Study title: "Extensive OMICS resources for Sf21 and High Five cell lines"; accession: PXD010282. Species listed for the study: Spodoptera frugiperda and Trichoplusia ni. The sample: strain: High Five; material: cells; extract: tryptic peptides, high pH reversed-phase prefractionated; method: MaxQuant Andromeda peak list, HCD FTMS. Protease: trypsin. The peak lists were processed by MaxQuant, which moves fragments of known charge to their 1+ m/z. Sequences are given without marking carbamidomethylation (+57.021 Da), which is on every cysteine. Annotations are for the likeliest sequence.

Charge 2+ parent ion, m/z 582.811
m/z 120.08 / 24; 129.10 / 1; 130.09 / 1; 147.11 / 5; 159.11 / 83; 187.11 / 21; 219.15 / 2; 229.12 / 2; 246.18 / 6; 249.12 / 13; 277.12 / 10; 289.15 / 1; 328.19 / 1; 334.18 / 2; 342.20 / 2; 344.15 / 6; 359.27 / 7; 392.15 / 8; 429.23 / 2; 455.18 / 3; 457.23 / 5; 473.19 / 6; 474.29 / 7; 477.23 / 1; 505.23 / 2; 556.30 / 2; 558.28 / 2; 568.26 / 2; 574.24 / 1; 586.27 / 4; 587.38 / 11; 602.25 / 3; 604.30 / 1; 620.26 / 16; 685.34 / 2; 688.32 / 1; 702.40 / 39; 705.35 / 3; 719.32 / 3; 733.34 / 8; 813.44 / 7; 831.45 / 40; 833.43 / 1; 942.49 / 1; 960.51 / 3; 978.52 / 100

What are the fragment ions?
120.08 [Imm-F] | 129.10 [y1-H2O] | 130.09 [y1-NH3] | 147.11 [y1] | 159.11 [a2] | 187.11 [b2] | 229.12 [internal DL] | 246.18 [y2] | 249.12 [internal FE-CO] | 277.12 [internal FE] | 328.19 [internal DIV] | 334.18 [b3] | 342.20 [internal LDI] | 344.15 [internal DLD] | 359.27 [y3] | 392.15 [internal FED] | 457.23 [internal DLDI] | 473.19 [internal EDLD] | 474.29 [y4] | 505.23 [internal FEDL] | 587.38 [y5] | 702.40 [y6] | 813.44 [y7-H2O] | 831.45 [y7] | 960.51 [y8-H2O] | 978.52 [y8]

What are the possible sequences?
SVFEDLDIVK
How sure: confident, 99%
Alternatives: none found

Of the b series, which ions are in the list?
b2 and b3.

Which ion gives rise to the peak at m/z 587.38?
The ion at m/z 587.38 is y5, corresponding to the last 5 residues (LDIVK), charge 1+.